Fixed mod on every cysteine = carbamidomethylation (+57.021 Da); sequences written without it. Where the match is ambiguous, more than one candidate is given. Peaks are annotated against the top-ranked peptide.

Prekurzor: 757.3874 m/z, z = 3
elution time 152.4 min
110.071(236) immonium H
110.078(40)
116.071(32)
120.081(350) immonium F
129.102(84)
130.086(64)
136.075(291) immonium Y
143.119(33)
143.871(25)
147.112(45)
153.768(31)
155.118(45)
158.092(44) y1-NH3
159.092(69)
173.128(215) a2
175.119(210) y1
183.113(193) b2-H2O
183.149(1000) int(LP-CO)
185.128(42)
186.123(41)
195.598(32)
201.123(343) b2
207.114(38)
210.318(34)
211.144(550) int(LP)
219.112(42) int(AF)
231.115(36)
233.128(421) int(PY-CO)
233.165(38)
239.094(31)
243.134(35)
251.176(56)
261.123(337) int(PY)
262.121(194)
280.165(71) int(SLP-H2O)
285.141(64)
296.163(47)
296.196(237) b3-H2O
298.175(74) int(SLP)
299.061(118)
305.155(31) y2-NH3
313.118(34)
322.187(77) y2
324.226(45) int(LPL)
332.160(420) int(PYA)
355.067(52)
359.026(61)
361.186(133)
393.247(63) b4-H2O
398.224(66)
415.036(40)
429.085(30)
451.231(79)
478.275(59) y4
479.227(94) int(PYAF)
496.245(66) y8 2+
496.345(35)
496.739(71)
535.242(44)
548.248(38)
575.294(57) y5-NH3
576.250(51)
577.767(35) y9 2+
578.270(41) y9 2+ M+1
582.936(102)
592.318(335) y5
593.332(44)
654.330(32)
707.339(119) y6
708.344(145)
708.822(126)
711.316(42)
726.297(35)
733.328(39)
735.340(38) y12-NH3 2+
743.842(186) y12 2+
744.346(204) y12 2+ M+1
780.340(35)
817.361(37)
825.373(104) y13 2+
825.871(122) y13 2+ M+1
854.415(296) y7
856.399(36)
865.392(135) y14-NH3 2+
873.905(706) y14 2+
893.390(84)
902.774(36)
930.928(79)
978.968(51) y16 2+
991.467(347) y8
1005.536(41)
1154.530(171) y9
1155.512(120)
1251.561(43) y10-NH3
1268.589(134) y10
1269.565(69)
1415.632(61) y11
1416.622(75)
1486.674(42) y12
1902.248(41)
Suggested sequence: LSLPLPYAFNYHFDNGVFR [near certain, 99%]
Chemical formula: C110H152N26O27 | Monoisotopic mass: 2269.1320 Da | Error: +3.7 ppm | Explained intensity: 73% | Backbone bonds with an ion: 15 of 18 | Observed mass: 2269.140 Da | Residues the ladder does not order: L1-S2, P4-L5, G16-V17

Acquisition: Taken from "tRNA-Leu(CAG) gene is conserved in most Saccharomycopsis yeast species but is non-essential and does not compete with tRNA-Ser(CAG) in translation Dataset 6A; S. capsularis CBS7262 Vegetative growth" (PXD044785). Biological source: Saccharomycopsis capsularis. The sample was digested using trypsin. The mass spectrometer used was Q Exactive, with HCD as the fragmentation method.